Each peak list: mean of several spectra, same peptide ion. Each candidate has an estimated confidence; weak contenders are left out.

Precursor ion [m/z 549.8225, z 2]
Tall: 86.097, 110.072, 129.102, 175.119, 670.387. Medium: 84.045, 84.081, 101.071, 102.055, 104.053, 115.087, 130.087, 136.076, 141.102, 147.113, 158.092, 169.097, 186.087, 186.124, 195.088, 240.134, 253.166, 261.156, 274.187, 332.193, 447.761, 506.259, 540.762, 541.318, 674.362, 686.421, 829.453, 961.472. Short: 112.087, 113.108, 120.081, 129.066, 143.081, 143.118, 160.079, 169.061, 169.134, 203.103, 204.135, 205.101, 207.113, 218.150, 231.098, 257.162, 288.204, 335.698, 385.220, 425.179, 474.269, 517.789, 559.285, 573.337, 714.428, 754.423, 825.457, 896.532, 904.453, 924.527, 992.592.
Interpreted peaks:
| m/z | ion |
|---|---|
| 175.119 | y1 |
| 274.187 | y2 |
| 714.428 | y6 |
| 829.453 | y7 |
| 385.220 | b3 |
| 754.423 | b6 |
| 825.457 | b7 |
| 924.527 | b8 |
| 158.092 | y1-17 |
| 257.162 | y2-17 |
| 253.166 | b2-17 |
| 896.532 | a8 |
| 84.045 | imm(Q-17) |
| 86.097 | imm(L/I) |
| 101.071 | imm(Q) |
| 112.087 | imm(R-17) |
First choice: IRDQIQAVR
Probability correct: 99%
Other contenders: -
Modified residues: none; Theoretical neutral mass: 1097.6305 Da; Bond coverage: 5 of 8; Protein match: UvrABC system protein C (uvrC, P0A8G0); Protein positions: 229-237; Species: Escherichia coli

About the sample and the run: Organism(s): Escherichia coli. Fragmentation technique: HCD.